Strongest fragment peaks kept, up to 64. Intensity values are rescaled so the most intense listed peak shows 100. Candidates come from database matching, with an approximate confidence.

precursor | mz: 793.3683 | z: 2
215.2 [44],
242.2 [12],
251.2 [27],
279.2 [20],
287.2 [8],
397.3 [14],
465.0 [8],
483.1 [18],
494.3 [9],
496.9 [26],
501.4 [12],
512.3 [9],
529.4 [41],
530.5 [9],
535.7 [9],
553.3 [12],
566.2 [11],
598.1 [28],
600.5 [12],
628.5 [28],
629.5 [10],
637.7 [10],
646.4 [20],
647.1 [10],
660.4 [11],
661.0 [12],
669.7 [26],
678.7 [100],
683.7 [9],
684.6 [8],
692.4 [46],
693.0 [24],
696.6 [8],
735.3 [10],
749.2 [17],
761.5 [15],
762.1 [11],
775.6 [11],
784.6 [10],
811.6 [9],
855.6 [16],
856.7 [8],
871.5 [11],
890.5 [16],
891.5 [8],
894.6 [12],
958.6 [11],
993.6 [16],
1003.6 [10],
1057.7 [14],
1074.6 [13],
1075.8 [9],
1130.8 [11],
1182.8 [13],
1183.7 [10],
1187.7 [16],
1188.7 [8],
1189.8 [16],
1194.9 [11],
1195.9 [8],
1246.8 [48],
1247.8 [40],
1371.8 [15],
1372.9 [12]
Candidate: DYIHVM(ox)DLADGHIA 99%
Precursor mass error: -1.4 ppm
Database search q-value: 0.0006
Observed mass: 1584.722 Da
Termini: one end was not made by the enzyme
Peaks accounted for:
a2	251.2
b2	279.2
y4	397.3
a4	501.4
y5	512.3
b4	529.4
b4 M+1	530.5
y11^2+	598.1
a5	600.5
b5	628.5
b5 M+1	629.5
b12^2+	692.4
y7	696.6
b13^2+	749.2
b6	775.6
precursor-H2O^2+	784.6
y8	811.6
b7	890.5
b7 M+1	891.5
y9	958.6
b8	1003.6
y10	1057.7
b9	1074.6
b9 M+1	1075.8
b10	1189.8
b11	1246.8
b11 M+1	1247.8

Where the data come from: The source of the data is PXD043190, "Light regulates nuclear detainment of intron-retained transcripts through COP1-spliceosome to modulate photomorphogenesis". Sample species: Arabidopsis thaliana. Recorded for this sample: genotype: DCS4 overexpression (Flag tag); treatment: immunoprecipitation bait DCS4 (Flag tag). Digestion of the proteins employed trypsin. MS instrument: Orbitrap Fusion | fragmentation: HCD. The fragment scans are low resolution (about ±0.5 m/z).